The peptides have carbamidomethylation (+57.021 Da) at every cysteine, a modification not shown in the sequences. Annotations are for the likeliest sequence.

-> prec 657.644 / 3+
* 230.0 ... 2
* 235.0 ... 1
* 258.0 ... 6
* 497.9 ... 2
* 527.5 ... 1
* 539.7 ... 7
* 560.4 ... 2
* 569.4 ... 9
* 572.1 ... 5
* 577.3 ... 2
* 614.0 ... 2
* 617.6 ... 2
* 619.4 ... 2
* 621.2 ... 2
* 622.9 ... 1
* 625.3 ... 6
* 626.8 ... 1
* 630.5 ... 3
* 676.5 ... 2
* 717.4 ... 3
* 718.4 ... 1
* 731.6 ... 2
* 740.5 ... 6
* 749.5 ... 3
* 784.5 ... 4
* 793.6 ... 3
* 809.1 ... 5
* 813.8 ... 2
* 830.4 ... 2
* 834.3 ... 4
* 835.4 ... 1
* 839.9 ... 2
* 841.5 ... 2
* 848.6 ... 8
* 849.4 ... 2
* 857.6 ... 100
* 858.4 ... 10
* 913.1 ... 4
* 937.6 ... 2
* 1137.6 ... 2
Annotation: 630.5 is y5, 717.4 is y6 +S, 830.4 is y7 +L, 1137.6 is y9 +CF, 569.4 is y9++, 809.1 is y13++, 539.7 is y13+++, 857.6 is y14++ +P, 572.1 is y14+++, 937.6 is y15++ +C, 625.3 is y15+++, 258.0 is b2 +PC, 834.3 is b7, 749.5 is b12++, 913.1 is b15++ +PTE, 230.0 is a2, 848.6 is b14++ or y14-H2O++, 718.4 is y6 isotope, 835.4 is b7 isotope
Sequence: PCPHQVDCFLSRPTEK
Confidence: very high, 99%
Formula: C84H131N25O26S2 | Calculated monoisotopic mass: 1969.9139 Da | Backbone bonds with an ion: 9 of 15 | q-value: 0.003 | Observed mass: 1969.910 Da | Peptide ends: one end was not made by the enzyme

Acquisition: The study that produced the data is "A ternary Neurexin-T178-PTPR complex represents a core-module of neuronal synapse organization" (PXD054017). The study's record names Mus musculus and Rattus norvegicus. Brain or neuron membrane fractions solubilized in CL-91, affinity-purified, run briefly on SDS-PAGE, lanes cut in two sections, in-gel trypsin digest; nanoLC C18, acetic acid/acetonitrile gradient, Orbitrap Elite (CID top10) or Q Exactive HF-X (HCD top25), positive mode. Sample details: material: brain membrane fraction; treatment: affinity purification with anti-NXPH3; method: Orbitrap Elite, CID top10. The proteins underwent trypsin digestion. Fragmentation was carried out by CID. Expect fragment mass errors of up to 0.5 m/z.